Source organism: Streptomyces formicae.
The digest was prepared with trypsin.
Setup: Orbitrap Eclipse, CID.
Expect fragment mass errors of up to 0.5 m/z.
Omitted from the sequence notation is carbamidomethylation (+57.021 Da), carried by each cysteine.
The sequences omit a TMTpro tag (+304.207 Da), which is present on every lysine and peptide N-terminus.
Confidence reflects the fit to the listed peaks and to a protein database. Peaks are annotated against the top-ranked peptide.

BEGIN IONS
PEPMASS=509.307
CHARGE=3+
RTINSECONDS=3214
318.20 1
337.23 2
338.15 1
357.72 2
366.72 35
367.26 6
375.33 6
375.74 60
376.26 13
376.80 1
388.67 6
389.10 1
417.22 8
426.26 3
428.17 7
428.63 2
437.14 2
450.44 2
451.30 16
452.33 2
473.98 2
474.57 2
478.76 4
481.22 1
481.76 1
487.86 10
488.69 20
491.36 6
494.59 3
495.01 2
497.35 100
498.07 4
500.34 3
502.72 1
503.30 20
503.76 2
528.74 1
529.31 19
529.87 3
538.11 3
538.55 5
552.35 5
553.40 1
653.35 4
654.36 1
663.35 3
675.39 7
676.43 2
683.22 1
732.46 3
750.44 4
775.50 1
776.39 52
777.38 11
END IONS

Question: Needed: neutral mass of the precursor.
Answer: It comes to 1524.899 Da, via (m/z − 1.00728) × 3.

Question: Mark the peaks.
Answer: 366.72: y4-H2O++, 375.74: y4++, 376.26: b1, 388.67: b5++, 417.22: y5-H2O++, 426.26: y5++, 451.30: y1, 452.33: y1 iso1, 487.86: b7++, 503.30: parent-H2O+++, 529.31: b8-H2O++ or b3-NH3, 552.35: y2, 553.40: y2 iso1, 653.35: y3, 654.36: y3 iso1, 675.39: b4, 676.43: b4 iso1, 732.46: y4-H2O, 750.44: y4, 776.39: b5, 777.38: b5 iso1

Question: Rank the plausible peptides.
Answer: ALGETPTTK
ID confidence: near certain, 99%
Other contenders: none

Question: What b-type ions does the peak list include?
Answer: b1, b4, b5 and b7.

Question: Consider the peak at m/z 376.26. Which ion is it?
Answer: The ion observed at m/z 376.26 is b1. It represents the first residue (A), charge 1+.

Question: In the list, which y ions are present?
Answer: y1, y2, y3, y4 and y5.